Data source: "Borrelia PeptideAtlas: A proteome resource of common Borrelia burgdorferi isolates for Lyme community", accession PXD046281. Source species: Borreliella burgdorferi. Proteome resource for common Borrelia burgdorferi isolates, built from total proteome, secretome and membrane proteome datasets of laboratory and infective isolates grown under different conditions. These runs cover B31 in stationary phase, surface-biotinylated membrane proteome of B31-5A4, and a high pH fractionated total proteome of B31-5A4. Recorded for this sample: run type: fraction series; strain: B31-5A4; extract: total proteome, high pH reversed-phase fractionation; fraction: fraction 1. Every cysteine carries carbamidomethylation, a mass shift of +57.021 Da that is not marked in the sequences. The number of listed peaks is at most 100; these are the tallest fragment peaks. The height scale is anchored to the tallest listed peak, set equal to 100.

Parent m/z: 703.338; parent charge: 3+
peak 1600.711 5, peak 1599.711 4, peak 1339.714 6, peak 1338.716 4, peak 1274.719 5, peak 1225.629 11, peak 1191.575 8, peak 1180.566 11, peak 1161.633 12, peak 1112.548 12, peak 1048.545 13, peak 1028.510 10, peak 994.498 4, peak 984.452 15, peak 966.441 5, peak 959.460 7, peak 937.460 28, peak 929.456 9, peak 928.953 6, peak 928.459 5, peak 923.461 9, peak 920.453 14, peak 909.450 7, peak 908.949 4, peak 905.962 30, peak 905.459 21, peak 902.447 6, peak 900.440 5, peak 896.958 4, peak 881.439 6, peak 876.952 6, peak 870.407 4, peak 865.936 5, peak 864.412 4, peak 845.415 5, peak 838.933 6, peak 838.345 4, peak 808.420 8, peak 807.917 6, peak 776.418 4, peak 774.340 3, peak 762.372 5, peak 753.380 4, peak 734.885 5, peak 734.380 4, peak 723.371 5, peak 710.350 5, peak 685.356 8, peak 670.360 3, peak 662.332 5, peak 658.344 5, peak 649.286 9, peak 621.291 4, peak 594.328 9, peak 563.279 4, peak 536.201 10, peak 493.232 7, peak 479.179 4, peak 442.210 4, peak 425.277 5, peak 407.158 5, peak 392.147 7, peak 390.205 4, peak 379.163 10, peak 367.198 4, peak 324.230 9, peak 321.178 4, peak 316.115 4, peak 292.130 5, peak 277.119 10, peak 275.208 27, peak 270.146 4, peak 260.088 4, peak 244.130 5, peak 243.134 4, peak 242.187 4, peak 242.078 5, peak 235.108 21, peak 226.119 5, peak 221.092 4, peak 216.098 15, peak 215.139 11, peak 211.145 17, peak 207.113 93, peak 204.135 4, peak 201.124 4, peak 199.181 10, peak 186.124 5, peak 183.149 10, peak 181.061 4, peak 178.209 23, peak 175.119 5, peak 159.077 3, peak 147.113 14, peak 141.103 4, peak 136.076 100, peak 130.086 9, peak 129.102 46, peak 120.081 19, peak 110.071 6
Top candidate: AYGSDFEILKNM[Oxidation]EGFDKK
Posterior probability: 99%
Other possibilities: none close
Calculated monoisotopic mass: 2106.9932 Da; Intensity explained: 67%; Residues the ladder does not order: A1-Y2, G14-D16
Peak assignments: 136.076 imm Y; 207.113 a2; 129.102 y1-H2O; 905.962 y16-CH4SO(2+) M+1; 937.460 y16(2+); 275.208 y2; 235.108 b2; 905.459 y16-CH4SO(2+); 120.081 imm F; 984.452 y8; 147.113 y1; 920.453 y8-CH4SO; 1048.545 y9-CH4SO; 1112.548 y9; 1161.633 y10-CH4SO; 215.139 int. EI-CO; 1225.629 y10; 277.119 int. FE; 379.163 b4; 594.328 y5; 929.456 y16-NH3(2+) M+1; 130.086 y1-NH3; 808.420 y13(2+) M+1; 909.450 y15(2+) M+1; 392.147 int. DFE; 928.953 y16-NH3(2+); 1339.714 y11 M+1; 807.917 y13(2+); 876.952 y15-CH4SO(2+); 734.885 y12(2+) M+1; 900.440 y15-NH3(2+); 928.459 y16-H2O(2+); 292.130 b3; 1274.719 y11-CH4SO; 407.158 int. GSDF; 723.371 y6; 242.078 int. GSD-H2O; 966.441 y8-H2O; 244.130 int. DK; 221.092 int. YG; 908.949 y15(2+); 1338.716 y11; 870.407 y7; 734.380 y12(2+); 242.187 int. LK; 390.205 int. FEI; 479.179 int. SDFE; 260.088 int. GSD; 243.134 int. EI